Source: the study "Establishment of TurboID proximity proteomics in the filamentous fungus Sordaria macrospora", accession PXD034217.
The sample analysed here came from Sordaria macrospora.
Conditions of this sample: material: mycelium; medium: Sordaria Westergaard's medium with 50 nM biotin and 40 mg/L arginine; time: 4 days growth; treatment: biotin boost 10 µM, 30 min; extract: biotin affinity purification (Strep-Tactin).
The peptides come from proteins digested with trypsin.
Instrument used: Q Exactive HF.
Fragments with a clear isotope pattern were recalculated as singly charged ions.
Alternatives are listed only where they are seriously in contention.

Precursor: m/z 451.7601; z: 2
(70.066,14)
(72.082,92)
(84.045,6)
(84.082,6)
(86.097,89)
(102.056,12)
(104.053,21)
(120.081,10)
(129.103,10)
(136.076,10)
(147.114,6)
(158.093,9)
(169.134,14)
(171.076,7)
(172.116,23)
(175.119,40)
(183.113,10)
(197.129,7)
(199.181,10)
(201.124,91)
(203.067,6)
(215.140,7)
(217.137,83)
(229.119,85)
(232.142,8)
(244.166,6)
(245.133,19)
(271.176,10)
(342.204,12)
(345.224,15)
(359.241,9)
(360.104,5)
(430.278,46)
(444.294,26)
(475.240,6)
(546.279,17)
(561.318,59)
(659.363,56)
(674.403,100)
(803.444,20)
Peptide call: VELMAALR
Estimated confidence: near certain, 99%
Lower-ranked matches: -
Molecular formula: C39H71N11O11S
Intensity explained: 74%
Protein match: adenine phosphoribosyltransferase (SMACR_04987, A0A8S8ZF45)
Location: 53-60
Protein's organism: Sordaria macrospora
Measured neutral mass: 901.506 Da
Residues the ladder does not order: A6-L7
Matched peaks:
674.403 → y6
72.082 → imm V
201.124 → a2
86.097 → imm L/I
229.119 → b2
217.137 → int. LM-CO
561.318 → y5
430.278 → y4
175.119 → y1
104.053 → imm M
803.444 → y7
245.133 → int. LM
342.204 → b3
102.056 → imm E
271.176 → y2-NH3
158.093 → y1-NH3
359.241 → y3
84.045 → imm E-H2O